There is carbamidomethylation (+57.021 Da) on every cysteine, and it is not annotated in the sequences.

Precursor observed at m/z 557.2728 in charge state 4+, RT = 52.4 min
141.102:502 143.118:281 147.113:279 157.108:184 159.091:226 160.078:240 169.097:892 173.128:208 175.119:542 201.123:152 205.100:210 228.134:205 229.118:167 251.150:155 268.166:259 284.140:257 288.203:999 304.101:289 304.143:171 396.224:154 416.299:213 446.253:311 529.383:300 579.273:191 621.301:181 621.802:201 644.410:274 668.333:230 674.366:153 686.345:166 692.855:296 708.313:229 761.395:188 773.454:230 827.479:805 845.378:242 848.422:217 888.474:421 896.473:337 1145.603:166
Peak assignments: 157.11 (y1-H2O); 159.09 (imm W); 175.12 (y1); 288.20 (y2); 446.25 (b4); 579.27 (y4); 621.30 (y9²⁺); 621.80 (y9²⁺ isotope); 674.37 (b6); 708.31 (y5); 761.40 (b7); 845.38 (y6); 848.42 (b8)
Peptide: RAFAIDSSHPWLHECMIR
Match probability: 0.99
Chemical formula: C98H148N30O26S2
Calculated monoisotopic mass: 2225.0622 Da
Backbone bonds with an ion: 10 of 17
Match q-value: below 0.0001
Observed mass: 2225.062 Da

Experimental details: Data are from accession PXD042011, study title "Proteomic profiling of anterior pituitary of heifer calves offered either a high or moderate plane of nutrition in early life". Sample from Bos taurus. Sample conditions: material: anterior pituitary; time: 21 weeks of age. The protein sample was treated with trypsin for digestion. Data were collected with HCD fragmentation on Q Exactive HF.